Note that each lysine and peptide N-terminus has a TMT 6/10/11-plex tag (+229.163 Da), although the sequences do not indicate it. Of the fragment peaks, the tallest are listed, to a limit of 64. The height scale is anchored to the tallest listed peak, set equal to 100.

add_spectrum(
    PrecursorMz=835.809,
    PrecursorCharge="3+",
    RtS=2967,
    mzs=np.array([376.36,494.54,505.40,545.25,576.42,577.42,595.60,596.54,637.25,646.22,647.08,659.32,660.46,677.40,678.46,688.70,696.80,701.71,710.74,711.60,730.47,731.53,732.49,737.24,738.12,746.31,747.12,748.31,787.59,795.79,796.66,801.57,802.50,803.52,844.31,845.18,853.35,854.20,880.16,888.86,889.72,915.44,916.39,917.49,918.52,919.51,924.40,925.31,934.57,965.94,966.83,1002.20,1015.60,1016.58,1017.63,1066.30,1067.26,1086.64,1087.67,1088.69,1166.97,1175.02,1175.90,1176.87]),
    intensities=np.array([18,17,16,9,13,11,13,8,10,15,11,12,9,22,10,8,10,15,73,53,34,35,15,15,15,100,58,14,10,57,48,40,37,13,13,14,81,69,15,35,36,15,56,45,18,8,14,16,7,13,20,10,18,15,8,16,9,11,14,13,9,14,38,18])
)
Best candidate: TLKGETTTEAVD(-h2o)AATAEK - 50% / TLKGETTTEAVDAAT(-h2o)AEK - 30% / another sequence or form - 20%
Same sequence; the site is what is uncertain.
Measured neutral mass: 2504.405 Da
Annotation for the first candidate:
* 376.36 = y1+
* 494.54 = b5++
* 505.40 = y2+
* 576.42 = y3+
* 595.60 = b7++
* 659.32 = y11++ or y4-H2O+
* 677.40 = y4+
* 678.46 = y4+ isotope
* 710.74 = b9++
* 746.31 = b10++
* 795.79 = b11++
* 801.57 = b3+
* 853.35 = y15++
* 916.39 = y7+
* 1015.60 = y8+
* 1086.64 = y9+

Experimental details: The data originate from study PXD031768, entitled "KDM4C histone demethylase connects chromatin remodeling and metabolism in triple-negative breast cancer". organism=Homo sapiens. Experimental condition: extract: KDM4C chromatin immunoprecipitation (RIME). Proteolysis was carried out with trypsin. Setup: LTQ Orbitrap Velos, CID. Fragments were measured at unit resolution, so match them within 0.5 m/z.